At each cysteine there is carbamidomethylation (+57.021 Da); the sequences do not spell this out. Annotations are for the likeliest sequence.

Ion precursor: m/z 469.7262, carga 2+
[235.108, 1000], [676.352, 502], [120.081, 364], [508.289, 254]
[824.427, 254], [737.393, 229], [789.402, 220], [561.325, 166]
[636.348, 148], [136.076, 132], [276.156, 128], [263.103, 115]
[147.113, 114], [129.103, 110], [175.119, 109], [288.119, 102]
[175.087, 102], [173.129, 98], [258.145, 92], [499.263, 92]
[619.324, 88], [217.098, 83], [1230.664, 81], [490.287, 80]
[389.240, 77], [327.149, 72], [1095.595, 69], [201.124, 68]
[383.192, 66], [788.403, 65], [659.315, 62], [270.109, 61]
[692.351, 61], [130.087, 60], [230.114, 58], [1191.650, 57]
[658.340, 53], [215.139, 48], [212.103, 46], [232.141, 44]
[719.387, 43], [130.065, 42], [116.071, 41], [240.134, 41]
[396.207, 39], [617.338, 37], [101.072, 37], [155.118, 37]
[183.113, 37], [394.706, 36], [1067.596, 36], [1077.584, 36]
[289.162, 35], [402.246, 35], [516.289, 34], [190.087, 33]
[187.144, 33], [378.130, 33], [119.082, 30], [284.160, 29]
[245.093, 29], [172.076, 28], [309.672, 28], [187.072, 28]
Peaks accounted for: 147.113 (y_1 +K), 276.156 (y_2 +E), 389.240 (y_3 +L), 490.287 (y_4 +T), 561.325 (y_5 +A), 676.352 (y_6 +D), 263.103 (b_2 +DF), 378.130 (b_3 +D), 129.103 (y_1-H2O), 130.087 (y_1-NH3), 258.145 (y_2-H2O), 658.340 (y_6-H2O), 245.093 (b_2-H2O), 235.108 (a_2), 187.072 (int. DA), 187.144 (int. TL-CO), 215.139 (int. TL), 270.109 (int. DAT-H2O), 288.119 (int. DAT), 120.081 (Imm-F)
Likeliest peptide: DFDATLEK
Probability: 99%
Other contenders: none
Mods: none
Theoretical neutral mass: 937.4393 Da
Precursor mass error: -1.5 ppm
Protein match: acireductone dioxygenase (Fe(2+)-requiring) (Tb11.55.0024, Q386Z8)
Position in protein: 209-216
Protein's organism: Trypanosoma brucei
Order taken from the database: D1-F2

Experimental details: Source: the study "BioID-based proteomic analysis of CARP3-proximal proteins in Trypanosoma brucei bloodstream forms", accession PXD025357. Sample species: Trypanosoma brucei. Conditions of this sample: material: cells; time: bloodstream form. Enzyme: trypsin. Tandem mass spectra were obtained on Q Exactive. Fragment m/z values are singly charged equivalents where a charge could be assigned, and as recorded otherwise.